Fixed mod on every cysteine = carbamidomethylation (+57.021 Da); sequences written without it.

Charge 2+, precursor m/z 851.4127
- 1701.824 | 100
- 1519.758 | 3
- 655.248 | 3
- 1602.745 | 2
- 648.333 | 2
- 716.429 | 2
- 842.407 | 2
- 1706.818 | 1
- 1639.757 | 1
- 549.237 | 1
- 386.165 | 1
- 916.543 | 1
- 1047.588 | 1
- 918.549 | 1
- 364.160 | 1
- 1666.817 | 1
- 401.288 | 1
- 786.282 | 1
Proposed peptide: VCEEHMTVVTDLLR
Confidence: good
Elemental formula: C71H120N20O24S2 | Calculated monoisotopic mass: 1700.8226 Da | Mass error: -6.9 ppm | Matched intensity: 91% | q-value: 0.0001 | Protein match: UDP-N-acetylglucosamine 1-carboxyvinyltransferase (murA, B2UNJ3) | Residues: 257-270 | Order not shown by the fragments: C2-H5, T7-V8, V9-D11, L12-R14
Fragment matches:
- 401.288: y3
- 648.333: y11-H2O^2
- 655.248: b5
- 716.429: y6
- 786.282: b6
- 842.407: precursor-H2O^2
- 916.543: y8
- 1047.588: y9
- 1602.745: y13
- 1701.824: precursor

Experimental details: The sample was prepared from Akkermansia muciniphila ATCC BAA-835. Conditions of this sample: strain: ATCC BAA-835; treatment: monoculture; medium: BHI base medium; material: cell pellet; time: 24 h. Enzyme used for proteolysis: trypsin. The mass spectrometer used for acquisition was timsTOF Pro.